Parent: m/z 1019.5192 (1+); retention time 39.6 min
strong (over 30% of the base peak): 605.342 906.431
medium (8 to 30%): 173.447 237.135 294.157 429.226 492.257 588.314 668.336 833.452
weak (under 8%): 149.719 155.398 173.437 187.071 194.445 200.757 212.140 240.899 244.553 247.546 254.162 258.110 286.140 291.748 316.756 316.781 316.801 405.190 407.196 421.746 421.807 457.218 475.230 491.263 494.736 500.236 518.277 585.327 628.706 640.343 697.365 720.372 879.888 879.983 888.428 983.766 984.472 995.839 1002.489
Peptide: GEVEPRGYL
Confidence: 98%
Other possibilities: nothing close
PTMs: none
Precursor error: +3.5 ppm
Cleavages seen: 5 of 8
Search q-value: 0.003
Observed mass: 1018.512 Da
Fragment annotation: 187.071: b2, 254.162: int(PR), 286.140: b3, 491.263: y4-NH3, 588.314: y5-NH3, 605.342: y5, 640.343: a6, 668.336: b6, 833.452: y7, 888.428: b8, 1002.489: prec-NH3

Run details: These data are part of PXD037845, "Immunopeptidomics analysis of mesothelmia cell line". The biological material was derived from Homo sapiens. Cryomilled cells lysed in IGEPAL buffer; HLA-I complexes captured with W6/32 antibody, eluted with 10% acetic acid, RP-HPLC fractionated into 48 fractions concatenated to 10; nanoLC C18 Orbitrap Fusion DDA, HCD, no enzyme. These peptides were analyzed without prior protease digestion. Instrument used: Orbitrap Fusion.